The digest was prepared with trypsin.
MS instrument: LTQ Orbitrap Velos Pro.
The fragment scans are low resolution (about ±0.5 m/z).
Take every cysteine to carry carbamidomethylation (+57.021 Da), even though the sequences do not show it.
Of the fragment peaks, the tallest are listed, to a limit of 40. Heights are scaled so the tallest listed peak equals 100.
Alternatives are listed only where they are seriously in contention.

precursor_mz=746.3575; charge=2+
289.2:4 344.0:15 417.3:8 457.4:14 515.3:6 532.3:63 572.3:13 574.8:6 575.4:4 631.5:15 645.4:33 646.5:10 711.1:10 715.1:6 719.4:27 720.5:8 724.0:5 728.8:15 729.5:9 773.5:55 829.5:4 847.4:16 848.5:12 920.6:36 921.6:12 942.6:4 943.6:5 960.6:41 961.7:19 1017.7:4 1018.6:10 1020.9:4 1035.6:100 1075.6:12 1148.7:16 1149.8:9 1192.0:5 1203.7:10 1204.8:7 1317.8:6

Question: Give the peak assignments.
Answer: 289.2 = y2, 417.3 = y3, 532.3 = y4, 645.4 = y5, 773.5 = y6, 920.6 = y7, 1035.6 = y8, 1148.7 = y9, 574.8 = y9²⁺, 631.5 = y10²⁺, 457.4 = b4, 572.3 = b5, 719.4 = b6, 847.4 = b7, 960.6 = b8, 1075.6 = b9, 1203.7 = b10, 1317.8 = b11, 515.3 = y4-NH3, 1017.7 = y8-H2O, 1018.6 = y8-NH3, 829.5 = b7-H2O, 942.6 = b8-H2O, 943.6 = b8-NH3, 646.5 = y5 iso1, 720.5 = b6 iso1, 921.6 = y7 iso1, 961.7 = b8 iso1, 1149.8 = y9 iso1, 1204.8 = b10 iso1

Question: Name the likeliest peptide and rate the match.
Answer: DDLLDFQIDQNR
Posterior probability: 99%

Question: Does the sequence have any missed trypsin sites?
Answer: None.